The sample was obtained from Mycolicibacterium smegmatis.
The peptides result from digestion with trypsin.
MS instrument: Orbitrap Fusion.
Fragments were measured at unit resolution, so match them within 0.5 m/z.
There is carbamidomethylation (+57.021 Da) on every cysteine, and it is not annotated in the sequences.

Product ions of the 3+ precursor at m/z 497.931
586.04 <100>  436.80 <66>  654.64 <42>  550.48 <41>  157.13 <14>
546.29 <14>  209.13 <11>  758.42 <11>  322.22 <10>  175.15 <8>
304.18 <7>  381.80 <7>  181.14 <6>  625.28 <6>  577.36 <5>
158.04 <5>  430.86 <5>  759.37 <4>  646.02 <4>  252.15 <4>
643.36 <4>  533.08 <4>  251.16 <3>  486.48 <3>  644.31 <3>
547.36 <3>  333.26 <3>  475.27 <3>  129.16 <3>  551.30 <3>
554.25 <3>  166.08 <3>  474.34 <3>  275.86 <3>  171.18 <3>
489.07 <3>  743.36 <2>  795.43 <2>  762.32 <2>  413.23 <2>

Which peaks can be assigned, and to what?
  175.15 y(1) +R
  475.27 y(5)
  546.29 y(6) +A
  758.42 y(8) +PD
  550.48 y(11)^2+ +GQR
  586.04 y(12)^2+ +A
  654.64 y(13)^2+ +H
  436.80 y(13)^3+
  322.22 b(3) +AIH
  304.18 b(3)-H2O
  157.13 a(2) or y(1)-H2O
  547.36 y(6) isotope
  759.37 y(8) isotope

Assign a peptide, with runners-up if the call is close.
AIHAGQRPDAATGAR (prob. 99%)

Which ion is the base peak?
Ion: y(12)^2+. m/z: 586.04. Corresponds to the last 12 residues (AGQRPDAATGAR), charge 2+.

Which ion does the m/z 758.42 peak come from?
m/z 758.42 represents y(8), namely the last 8 residues (PDAATGAR), charge 1+.